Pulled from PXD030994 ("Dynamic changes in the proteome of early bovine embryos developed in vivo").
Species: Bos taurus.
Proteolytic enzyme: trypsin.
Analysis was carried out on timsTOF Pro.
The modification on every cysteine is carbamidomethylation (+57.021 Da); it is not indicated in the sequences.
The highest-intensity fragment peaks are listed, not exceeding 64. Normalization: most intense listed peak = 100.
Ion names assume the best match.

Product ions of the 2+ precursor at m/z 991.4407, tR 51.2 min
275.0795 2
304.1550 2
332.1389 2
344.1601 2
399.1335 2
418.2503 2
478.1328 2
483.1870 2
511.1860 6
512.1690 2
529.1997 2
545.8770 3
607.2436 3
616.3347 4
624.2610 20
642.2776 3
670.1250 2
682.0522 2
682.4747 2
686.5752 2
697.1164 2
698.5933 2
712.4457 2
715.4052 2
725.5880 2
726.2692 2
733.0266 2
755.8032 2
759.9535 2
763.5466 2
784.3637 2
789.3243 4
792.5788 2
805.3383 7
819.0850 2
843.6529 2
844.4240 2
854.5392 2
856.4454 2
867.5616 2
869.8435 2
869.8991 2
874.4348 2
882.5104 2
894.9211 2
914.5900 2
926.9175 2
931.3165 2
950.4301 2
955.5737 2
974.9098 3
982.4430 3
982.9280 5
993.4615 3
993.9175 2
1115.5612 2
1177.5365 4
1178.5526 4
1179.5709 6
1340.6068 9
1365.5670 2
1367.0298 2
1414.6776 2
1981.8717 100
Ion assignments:
1981.87,prec
624.26,b7-H2O
1340.61,y11
805.34,b8
511.19,b6-H2O
982.93,prec-NH3++
616.33,y5
1177.54,y10
642.28,b7
982.44,prec-H2O++
715.41,y6
844.42,y7-H2O
512.17,b6-NH3
529.20,b6
784.36,y13++
894.92,y17-CH4SO++
869.90,y15++
926.92,y17++
304.16,y2
Leading candidate: EGGGNNLYGEEM[Oxidation]VQALER
Match confidence: fairly high
Molecular formula: C81H128N24O32S
Precursor error: -9.0 ppm
Matched intensity: 65%
Bond coverage: 9 of 17
Protein match: Glutathione synthetase (GSS, Q5EAC2)
Protein positions: 368-385
Order not shown by the fragments: G4-N5, G9-M12, Q14-L16, E17-R18